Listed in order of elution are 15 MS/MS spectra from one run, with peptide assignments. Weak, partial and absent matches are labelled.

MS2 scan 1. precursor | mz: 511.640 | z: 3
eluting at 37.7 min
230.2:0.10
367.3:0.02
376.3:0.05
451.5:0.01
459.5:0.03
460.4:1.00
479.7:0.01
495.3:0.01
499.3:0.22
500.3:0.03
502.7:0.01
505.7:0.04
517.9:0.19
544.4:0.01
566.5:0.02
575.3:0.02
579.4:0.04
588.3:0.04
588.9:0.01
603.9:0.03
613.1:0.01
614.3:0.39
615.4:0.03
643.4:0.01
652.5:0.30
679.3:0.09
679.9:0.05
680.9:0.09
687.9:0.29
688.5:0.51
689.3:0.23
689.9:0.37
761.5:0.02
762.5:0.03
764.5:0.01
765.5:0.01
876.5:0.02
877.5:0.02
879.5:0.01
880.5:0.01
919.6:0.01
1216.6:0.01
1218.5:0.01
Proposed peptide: (tmt)-PGDDWK(tmt)K(tmt) (prob. 99%)
Fragment matches: 376.3 (y1), 460.4 (y3++), 499.3 (b3), 500.3 (b3 M+1), 505.7 (parent-H2O+++), 517.9 (y4++), 579.4 (b6++), 603.9 (y6++), 614.3 (b4), 615.4 (b4 M+1)

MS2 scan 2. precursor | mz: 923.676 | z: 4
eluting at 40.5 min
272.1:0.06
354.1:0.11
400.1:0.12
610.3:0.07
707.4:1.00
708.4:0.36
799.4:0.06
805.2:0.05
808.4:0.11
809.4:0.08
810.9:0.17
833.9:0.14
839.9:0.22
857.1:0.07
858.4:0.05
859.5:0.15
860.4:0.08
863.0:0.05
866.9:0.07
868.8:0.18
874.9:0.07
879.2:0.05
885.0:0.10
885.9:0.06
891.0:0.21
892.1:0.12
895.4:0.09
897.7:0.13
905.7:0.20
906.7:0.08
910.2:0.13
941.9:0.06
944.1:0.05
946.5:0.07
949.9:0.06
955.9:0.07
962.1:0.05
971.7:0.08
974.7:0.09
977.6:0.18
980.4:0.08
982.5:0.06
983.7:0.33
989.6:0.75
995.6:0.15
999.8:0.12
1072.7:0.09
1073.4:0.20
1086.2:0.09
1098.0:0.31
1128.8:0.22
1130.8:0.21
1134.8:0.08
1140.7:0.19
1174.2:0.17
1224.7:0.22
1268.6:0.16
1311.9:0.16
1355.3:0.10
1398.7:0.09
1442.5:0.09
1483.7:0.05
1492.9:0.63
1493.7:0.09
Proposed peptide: (tmt)-LNSSSSSSSNSSNEREDFDSTSSSSSTPPLQPR with an M+1 precursor (prob. 95%)
Fragment matches: 272.1 (y2), 400.1 (y3), 610.3 (y5), 707.4 (y6), 708.4 (y6 M+1), 799.4 (b14++), 808.4 (y7), 895.4 (y8), 941.9 (b16++), 982.5 (y9), 999.8 (b17++), 1130.8 (b19++), 1174.2 (b20++), 1224.7 (b21++), 1311.9 (b23++), 1355.3 (b24++), 1398.7 (b25++), 1442.5 (b26++), 1483.7 (b27-H2O++), 1492.9 (b27++)

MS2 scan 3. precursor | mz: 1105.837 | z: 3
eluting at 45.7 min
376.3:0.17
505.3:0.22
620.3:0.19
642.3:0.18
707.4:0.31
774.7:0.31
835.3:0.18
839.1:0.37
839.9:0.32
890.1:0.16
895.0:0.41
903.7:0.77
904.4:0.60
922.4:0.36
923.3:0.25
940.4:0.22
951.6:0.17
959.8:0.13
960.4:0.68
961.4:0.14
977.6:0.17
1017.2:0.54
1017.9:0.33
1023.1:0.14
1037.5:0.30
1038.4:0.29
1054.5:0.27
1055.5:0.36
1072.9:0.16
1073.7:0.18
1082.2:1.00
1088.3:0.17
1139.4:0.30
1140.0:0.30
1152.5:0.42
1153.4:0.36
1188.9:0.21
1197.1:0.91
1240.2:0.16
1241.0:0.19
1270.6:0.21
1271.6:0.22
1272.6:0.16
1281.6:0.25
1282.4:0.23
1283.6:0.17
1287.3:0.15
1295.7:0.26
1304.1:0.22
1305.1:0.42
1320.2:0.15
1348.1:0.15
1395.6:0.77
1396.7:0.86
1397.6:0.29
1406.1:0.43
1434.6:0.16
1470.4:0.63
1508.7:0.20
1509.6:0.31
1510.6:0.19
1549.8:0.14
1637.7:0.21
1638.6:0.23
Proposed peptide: (tmt)-HSTSPSLDSEYN(deam)EELNEDDSQSDEK(tmt) with an M+1 precursor (prob. 70%); alternatively (tmt)-HSTSPSLDSEYNEELNEDDSQSDEK(tmt) with an M+2 precursor (prob. 10%); alternatively (tmt)-HSTSPSLDSEYNEELN(deam)EDDSQSDEK(tmt) with an M+1 precursor (prob. 10%)
The extra dalton could be deamidation or an isotope peak.
Fragment matches under the best match: 376.3 (y1), 505.3 (y2), 620.3 (y3), 642.3 (b4), 707.4 (y4), 774.7 (b12++), 835.3 (y5), 839.1 (b13++), 895.0 (b14-H2O++), 903.7 (b14++), 922.4 (y6), 923.3 (y6 M+1), 951.6 (b15-H2O++), 960.4 (b15++), 1017.2 (b16++), 1023.1 (y15++), 1037.5 (y7), 1054.5 (b8), 1072.9 (b17-H2O++), 1082.2 (b17++), 1139.4 (b18++), 1152.5 (y8), 1153.4 (y8 M+1), 1197.1 (b19++), 1241.0 (b20++), 1270.6 (b10), 1281.6 (y9), 1282.4 (y9 M+1), 1295.7 (b21-H2O++), 1348.1 (b22++), 1395.6 (y10), 1396.7 (b23-H2O++), 1470.4 (b24++), 1508.7 (y11), 1637.7 (y12), 1638.6 (y12 M+1)

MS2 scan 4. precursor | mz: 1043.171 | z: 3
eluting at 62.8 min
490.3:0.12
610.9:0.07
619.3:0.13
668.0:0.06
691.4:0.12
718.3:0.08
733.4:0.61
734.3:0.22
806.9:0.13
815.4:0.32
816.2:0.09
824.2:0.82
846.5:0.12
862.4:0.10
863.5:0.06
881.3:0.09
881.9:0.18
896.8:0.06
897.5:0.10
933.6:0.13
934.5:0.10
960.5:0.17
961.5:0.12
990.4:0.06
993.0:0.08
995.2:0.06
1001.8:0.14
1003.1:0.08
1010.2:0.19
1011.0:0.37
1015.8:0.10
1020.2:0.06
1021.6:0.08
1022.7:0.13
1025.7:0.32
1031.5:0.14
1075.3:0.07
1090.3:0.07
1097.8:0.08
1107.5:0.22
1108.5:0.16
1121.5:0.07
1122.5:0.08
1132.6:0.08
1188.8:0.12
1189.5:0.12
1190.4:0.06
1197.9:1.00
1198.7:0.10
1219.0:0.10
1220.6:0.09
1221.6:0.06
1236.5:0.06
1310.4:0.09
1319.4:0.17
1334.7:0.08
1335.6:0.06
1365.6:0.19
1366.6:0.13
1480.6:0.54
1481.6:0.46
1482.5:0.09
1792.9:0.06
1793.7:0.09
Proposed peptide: (tmt)-SSSSLGNATSDEDPNTNIM(ox)NINENK(tmt) with an M+1 precursor (prob. 95%)
Fragment matches: 490.3 (y2), 610.9 (y8++), 619.3 (y3), 668.0 (y9++), 691.4 (b5), 718.3 (y10++), 733.4 (y4), 734.3 (y4 M+1), 824.2 (y12++), 846.5 (y5), 862.4 (b7), 863.5 (b7 M+1), 881.9 (y13++), 896.8 (b16++), 933.6 (b8), 934.5 (b8 M+1), 960.5 (y6), 961.5 (y6 M+1), 1107.5 (y7), 1108.5 (y7 M+1), 1121.5 (b10), 1197.9 (b21++), 1219.0 (y20++), 1220.6 (y8), 1221.6 (y8 M+1), 1236.5 (b11), 1319.4 (b23++), 1334.7 (y9), 1335.6 (y9 M+1), 1365.6 (b12), 1366.6 (b12 M+1), 1480.6 (b13), 1481.6 (b13 M+1), 1792.9 (b16)

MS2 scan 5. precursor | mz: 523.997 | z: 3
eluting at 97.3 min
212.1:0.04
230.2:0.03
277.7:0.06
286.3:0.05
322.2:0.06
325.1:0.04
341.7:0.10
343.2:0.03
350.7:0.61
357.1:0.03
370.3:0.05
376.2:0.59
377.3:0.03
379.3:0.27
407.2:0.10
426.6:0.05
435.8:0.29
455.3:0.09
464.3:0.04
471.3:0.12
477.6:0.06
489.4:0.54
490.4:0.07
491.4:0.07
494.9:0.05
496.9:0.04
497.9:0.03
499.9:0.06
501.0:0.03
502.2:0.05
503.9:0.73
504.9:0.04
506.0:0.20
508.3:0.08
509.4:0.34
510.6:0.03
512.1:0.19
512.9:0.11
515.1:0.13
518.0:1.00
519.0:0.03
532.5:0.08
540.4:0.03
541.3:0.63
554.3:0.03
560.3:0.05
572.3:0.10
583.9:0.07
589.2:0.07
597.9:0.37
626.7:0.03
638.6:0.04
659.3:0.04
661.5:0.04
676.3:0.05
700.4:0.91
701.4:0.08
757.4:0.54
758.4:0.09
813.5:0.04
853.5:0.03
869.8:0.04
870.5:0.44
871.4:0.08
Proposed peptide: (tmt)-LQTQGLGT(-h2o)ALK(tmt) (prob. 80%)
Fragment matches: 343.2 (b1), 350.7 (y5++), 376.2 (y1), 377.3 (y1 M+1), 379.3 (b5++), 407.2 (y6++), 435.8 (y7++ or b6++), 455.3 (b7-H2O++), 464.3 (b7++), 471.3 (b2), 489.4 (y2), 490.4 (y2 M+1), 499.9 (y8++), 506.0 (b8++), 518.0 (parent-H2O+++), 541.3 (b9++), 560.3 (y3), 572.3 (b3), 597.9 (b10++), 700.4 (y5 or b4), 757.4 (b5), 758.4 (b5 M+1), 813.5 (y6), 870.5 (y7 or b6)

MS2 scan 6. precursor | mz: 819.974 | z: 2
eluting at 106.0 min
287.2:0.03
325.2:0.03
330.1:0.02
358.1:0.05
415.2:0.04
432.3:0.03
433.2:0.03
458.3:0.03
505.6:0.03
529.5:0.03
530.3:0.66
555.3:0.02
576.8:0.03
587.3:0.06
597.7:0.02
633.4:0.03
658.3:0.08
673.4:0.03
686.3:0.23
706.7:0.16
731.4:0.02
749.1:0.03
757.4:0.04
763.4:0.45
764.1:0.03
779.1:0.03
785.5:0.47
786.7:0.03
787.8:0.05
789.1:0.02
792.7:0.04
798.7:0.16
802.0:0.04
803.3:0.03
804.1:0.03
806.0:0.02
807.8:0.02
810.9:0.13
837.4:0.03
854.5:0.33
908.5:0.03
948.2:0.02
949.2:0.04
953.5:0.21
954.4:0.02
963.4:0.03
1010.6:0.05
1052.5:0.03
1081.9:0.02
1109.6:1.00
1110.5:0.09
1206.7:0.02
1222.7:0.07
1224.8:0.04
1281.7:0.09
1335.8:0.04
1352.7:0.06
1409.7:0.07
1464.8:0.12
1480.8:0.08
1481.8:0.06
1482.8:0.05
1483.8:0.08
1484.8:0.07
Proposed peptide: not identified

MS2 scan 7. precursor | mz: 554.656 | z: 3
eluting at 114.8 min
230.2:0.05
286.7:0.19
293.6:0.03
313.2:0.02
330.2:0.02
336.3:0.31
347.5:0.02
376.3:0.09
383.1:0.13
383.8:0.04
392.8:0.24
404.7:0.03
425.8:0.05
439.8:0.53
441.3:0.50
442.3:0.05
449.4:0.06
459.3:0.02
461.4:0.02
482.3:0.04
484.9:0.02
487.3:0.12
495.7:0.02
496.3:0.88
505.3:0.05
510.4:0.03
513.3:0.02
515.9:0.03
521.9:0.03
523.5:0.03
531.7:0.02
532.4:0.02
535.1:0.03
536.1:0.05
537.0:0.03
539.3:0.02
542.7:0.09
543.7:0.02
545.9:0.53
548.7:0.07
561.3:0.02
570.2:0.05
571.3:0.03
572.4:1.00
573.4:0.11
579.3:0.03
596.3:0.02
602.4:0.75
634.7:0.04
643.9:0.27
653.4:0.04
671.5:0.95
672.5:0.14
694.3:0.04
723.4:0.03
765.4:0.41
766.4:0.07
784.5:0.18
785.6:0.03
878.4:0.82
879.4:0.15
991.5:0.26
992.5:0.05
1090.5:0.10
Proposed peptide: (tmt)-C(cam)C(cam)SGAIIVLT(-h2o)K(tmt) (prob. 90%)
Fragment matches: 230.2 (y2++), 286.7 (y3++), 336.3 (y4++), 376.3 (y1), 383.1 (b5++), 392.8 (y5++), 439.8 (b6++), 441.3 (y2-H2O), 449.4 (y6++), 459.3 (y2), 484.9 (y7++), 487.3 (b7-H2O++), 496.3 (b7++), 513.3 (y8++), 545.9 (b8++), 572.4 (y3), 573.4 (y3 M+1), 602.4 (b9++), 643.9 (b10++), 653.4 (y4-H2O), 671.5 (y4), 672.5 (y4 M+1), 694.3 (b4), 765.4 (b5), 766.4 (b5 M+1), 784.5 (y5), 785.6 (y5 M+1), 878.4 (b6), 879.4 (b6 M+1), 991.5 (b7), 992.5 (b7 M+1), 1090.5 (b8)

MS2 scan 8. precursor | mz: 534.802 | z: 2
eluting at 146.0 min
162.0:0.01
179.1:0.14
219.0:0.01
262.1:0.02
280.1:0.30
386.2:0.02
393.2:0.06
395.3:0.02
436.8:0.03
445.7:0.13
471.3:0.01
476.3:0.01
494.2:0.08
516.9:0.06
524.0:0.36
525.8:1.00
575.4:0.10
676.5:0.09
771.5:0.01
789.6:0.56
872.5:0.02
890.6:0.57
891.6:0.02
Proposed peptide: (tmt)-VFVTLTC(cam) (prob. 99%)
Fragment matches: 179.1 (y1), 262.1 (y2-H2O), 280.1 (y2), 393.2 (y3), 494.2 (y4), 525.8 (parent-H2O++), 575.4 (b3), 676.5 (b4), 789.6 (b5), 872.5 (b6-H2O), 890.6 (b6), 891.6 (b6 M+1)

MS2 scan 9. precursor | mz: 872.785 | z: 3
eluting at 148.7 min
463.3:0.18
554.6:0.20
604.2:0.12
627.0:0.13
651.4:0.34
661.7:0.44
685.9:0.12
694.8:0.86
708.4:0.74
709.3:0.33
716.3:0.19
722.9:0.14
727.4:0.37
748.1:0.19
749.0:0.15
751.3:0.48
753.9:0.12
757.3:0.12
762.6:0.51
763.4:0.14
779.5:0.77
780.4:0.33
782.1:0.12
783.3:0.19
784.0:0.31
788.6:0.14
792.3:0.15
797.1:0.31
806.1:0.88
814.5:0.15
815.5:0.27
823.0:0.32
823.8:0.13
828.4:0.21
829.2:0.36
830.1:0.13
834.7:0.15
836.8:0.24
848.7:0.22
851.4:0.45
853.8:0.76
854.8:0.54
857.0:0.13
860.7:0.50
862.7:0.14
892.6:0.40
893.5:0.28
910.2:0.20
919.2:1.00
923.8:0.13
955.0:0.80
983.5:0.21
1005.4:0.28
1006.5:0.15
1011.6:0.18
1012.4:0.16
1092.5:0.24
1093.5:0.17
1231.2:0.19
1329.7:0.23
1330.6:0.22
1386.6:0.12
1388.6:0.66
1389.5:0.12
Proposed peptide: (tmt)-AFTALC(cam)YSADGHSILAGGMSK(tmt) with an M+1 precursor (prob. 99%)
Fragment matches: 463.3 (y2), 651.4 (y4), 708.4 (y5), 709.3 (y5 M+1), 762.6 (b12++), 779.5 (y6), 797.1 (b13-H2O++), 806.1 (b13++), 862.7 (b14++), 892.6 (y7), 910.2 (b15-H2O++), 919.2 (b15++), 955.0 (b16++), 1011.6 (b18++), 1329.7 (b10), 1330.6 (b10 M+1), 1386.6 (b11)

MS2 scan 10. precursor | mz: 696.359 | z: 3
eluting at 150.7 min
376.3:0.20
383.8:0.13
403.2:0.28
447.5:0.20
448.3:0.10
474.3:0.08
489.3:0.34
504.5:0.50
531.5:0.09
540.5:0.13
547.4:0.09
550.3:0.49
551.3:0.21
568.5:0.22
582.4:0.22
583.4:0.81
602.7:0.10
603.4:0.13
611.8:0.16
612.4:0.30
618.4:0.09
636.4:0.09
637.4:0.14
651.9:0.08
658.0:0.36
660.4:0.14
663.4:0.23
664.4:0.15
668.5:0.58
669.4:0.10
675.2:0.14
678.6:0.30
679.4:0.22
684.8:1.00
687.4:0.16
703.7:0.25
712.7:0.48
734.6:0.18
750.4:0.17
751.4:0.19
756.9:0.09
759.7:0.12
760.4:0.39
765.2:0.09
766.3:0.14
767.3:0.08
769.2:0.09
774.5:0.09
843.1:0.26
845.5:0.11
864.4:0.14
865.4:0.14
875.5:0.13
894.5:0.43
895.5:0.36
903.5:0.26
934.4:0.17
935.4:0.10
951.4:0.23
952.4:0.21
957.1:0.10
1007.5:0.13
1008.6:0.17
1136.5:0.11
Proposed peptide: (tmt)-MLYEQLQSNSLFNNR with an M+1 precursor (prob. 85%); alternatively (tmt)-MLYEQ(deam)LQSNSLFNNR (prob. 5%); alternatively (tmt)-MLYEQLQSN(deam)SLFNNR (prob. 5%)
The extra dalton could be deamidation or an isotope peak.
Fragment matches under the best match: 403.2 (y3), 474.3 (b2), 504.5 (b6++), 540.5 (y9++), 550.3 (y4), 551.3 (y4 M+1), 568.5 (b7++), 611.8 (b8++), 637.4 (b3), 663.4 (y5), 712.7 (b10++), 750.4 (y6), 766.3 (b4), 767.3 (b4 M+1), 864.4 (y7), 894.5 (b5), 951.4 (y8), 1007.5 (b6)

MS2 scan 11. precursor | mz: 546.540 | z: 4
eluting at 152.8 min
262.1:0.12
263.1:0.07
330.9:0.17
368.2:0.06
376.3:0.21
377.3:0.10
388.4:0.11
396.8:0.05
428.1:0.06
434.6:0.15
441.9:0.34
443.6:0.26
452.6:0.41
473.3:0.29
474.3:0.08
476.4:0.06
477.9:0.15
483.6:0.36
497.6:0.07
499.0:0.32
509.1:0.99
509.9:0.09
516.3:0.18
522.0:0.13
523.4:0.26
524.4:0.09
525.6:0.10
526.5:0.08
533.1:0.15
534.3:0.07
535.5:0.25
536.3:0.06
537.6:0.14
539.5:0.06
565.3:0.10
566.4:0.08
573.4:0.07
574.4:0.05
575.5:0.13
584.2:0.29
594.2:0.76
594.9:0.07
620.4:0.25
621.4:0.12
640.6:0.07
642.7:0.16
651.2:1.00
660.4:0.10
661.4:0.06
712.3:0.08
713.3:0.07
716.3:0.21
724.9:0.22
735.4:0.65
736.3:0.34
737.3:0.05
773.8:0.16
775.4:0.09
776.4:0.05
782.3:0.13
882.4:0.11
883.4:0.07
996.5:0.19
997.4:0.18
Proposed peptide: (tmt)-GDAFDFNVALQDHFK(tmt) with an M+1 precursor (prob. 95%)
Fragment matches: 330.9 (y3++), 376.3 (y1), 388.4 (y4++), 434.6 (y9+++), 441.9 (b6++), 452.6 (y5++), 473.3 (b3), 474.3 (b3 M+1), 483.6 (y10+++), 499.0 (b7++), 509.1 (y6++), 522.0 (y11+++), 523.4 (y2), 524.4 (y2 M+1), 594.2 (y8++), 620.4 (b4), 621.4 (b4 M+1), 651.2 (y9++), 660.4 (y3), 661.4 (y3 M+1), 735.4 (b5), 736.3 (b5 M+1), 775.4 (y4), 776.4 (y4 M+1), 782.3 (y11++), 882.4 (b6), 883.4 (b6 M+1), 996.5 (b7)

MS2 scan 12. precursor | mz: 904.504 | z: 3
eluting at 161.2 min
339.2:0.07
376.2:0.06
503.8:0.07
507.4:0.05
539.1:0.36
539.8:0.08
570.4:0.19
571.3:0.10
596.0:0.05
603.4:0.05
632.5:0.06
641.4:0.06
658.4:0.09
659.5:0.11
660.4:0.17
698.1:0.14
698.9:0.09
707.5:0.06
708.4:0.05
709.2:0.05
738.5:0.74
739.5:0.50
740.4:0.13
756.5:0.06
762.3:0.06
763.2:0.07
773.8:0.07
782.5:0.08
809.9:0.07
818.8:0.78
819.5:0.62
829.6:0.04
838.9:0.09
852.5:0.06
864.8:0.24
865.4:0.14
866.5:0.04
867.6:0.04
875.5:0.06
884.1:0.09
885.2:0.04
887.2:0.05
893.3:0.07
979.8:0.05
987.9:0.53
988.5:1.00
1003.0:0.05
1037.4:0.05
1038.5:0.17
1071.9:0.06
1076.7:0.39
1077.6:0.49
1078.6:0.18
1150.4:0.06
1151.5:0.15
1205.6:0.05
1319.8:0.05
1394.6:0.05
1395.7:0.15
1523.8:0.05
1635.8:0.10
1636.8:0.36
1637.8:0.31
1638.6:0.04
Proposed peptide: (tmt)-SQYVC(cam)QQTGLQIPQLPAPPK(tmt) (prob. 90%)
Fragment matches: 376.2 (y1), 539.1 (y8++), 570.4 (y3), 641.4 (y4), 659.5 (y10++), 698.1 (b10++), 707.5 (b4), 738.5 (y5), 818.8 (b12++), 979.8 (y7), 987.9 (b15++), 1003.0 (y16++), 1076.7 (y8), 1394.6 (b10), 1635.8 (b12)

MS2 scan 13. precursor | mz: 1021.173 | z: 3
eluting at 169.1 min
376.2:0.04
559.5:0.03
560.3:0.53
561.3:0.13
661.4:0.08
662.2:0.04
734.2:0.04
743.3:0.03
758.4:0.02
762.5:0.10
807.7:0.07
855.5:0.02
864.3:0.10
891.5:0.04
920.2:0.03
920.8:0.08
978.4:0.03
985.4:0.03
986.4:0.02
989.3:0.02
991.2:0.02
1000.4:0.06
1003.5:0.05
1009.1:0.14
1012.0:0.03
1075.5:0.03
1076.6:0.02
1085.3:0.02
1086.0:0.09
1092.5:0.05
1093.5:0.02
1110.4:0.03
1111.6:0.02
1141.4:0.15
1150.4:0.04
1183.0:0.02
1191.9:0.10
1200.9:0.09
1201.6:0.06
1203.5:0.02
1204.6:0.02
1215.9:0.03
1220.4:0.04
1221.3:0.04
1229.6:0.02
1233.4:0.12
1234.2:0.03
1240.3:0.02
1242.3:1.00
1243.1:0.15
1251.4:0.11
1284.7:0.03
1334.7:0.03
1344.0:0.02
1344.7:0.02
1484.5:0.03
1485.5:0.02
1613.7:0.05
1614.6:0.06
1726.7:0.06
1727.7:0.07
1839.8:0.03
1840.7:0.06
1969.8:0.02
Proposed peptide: (tmt)-GYMLDDADSSSLEILENSETTPSK(tmt) with an M+1 precursor (prob. 99%)
Fragment matches: 376.2 (y1), 560.3 (y3), 561.3 (y3 M+1), 661.4 (y4), 662.2 (y4 M+1), 762.5 (y5), 864.3 (b14++), 891.5 (y6), 978.4 (y7), 1075.5 (y8-NH3), 1086.0 (b18++), 1110.4 (b8), 1111.6 (b8 M+1), 1141.4 (b19-H2O++ or b19-NH3++), 1191.9 (b20-H2O++ or b20-NH3++), 1200.9 (b20++), 1203.5 (y9-H2O), 1242.3 (b21-H2O++), 1251.4 (b21++), 1284.7 (b10), 1334.7 (y10), 1484.5 (b12), 1485.5 (b12 M+1), 1613.7 (b13), 1614.6 (b13 M+1), 1726.7 (b14), 1727.7 (b14 M+1), 1839.8 (b15)

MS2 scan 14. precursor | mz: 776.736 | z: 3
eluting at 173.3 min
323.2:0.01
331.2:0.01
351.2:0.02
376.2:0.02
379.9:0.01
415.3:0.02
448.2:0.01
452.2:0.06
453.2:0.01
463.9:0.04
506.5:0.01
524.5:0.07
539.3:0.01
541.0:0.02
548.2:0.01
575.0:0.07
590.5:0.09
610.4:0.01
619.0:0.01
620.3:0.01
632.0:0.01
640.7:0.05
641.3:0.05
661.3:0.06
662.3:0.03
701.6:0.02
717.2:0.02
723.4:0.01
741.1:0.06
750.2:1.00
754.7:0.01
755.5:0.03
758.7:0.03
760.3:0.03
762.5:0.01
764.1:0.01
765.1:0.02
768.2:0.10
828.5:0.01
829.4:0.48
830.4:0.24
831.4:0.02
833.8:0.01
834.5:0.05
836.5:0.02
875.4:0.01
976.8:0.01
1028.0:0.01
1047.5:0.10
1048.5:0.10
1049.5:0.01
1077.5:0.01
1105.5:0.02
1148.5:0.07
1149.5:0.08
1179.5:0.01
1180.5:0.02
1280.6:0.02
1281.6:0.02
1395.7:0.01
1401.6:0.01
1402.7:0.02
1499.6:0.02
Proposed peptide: (tmt)-GM(ox)NLPAPPGVTPDDLDAFVR with an M+1 precursor (prob. 90%)
Fragment matches: 463.9 (b7++), 524.5 (y9++), 575.0 (y10++), 590.5 (b10++), 640.7 (b11++), 661.3 (b4), 662.3 (b4 M+1), 750.2 (y14++), 829.4 (b6), 830.4 (b6 M+1), 1047.5 (y9), 1148.5 (y10), 1280.6 (b11), 1401.6 (y13)

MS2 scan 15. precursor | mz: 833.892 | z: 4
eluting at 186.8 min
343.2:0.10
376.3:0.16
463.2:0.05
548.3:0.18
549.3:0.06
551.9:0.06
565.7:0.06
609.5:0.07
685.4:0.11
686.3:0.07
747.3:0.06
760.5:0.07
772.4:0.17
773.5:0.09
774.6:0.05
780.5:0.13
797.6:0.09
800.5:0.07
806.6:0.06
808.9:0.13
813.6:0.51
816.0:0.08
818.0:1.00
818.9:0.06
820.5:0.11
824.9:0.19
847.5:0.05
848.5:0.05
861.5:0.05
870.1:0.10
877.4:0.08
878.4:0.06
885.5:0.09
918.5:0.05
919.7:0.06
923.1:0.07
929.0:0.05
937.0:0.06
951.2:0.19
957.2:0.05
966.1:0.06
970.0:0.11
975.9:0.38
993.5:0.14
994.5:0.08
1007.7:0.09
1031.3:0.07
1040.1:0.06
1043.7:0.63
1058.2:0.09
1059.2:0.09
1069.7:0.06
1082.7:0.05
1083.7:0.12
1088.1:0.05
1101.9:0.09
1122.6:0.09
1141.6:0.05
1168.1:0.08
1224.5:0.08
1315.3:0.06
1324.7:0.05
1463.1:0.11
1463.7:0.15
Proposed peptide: (tmt)-IYQLMDHSNM(ox)DC(cam)FIC(cam)C(cam)ILSHGDK(tmt) with an M+1 precursor (prob. 80%); alternatively (tmt)-IYQLMDHSN(deam)M(ox)DC(cam)FIC(cam)C(cam)ILSHGDK(tmt) (prob. 20%)
The extra dalton could be deamidation or an isotope peak.
Fragment matches under the best match: 343.2 (b1), 376.3 (y1), 548.3 (y3), 549.3 (y3 M+1), 565.7 (b7++), 609.5 (b8++), 685.4 (y4), 747.3 (b4), 772.4 (y5), 773.5 (y5 M+1), 780.5 (y17+++), 797.6 (b11++), 870.1 (y12++), 877.4 (b12++), 885.5 (y6), 918.5 (y13-H2O++), 951.2 (b13++), 993.5 (b6), 994.5 (b6 M+1), 1007.7 (b14++), 1058.2 (y15++), 1101.9 (y16++), 1141.6 (y8-NH3), 1224.5 (b17++)

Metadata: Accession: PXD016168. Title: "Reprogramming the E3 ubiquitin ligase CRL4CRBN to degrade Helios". Organism(s): Homo sapiens. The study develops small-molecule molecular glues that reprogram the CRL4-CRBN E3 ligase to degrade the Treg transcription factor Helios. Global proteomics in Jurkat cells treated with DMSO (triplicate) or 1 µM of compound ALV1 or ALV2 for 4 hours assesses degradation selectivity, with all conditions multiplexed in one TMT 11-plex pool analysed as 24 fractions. The sample: run type: fraction series; strain: Jurkat; material: cells; health: T-cell acute lymphoblastic leukemia cell line; time: 4 hours; tmt channels: vehicle (DMSO) x3, ALV1 1 µM, ALV2 1 µM; fraction: 1. Digest: trypsin. The instrument in this experiment was Orbitrap Fusion Lumos; ions were fragmented by CID. Fragments were measured at unit resolution, so match them within 0.5 m/z.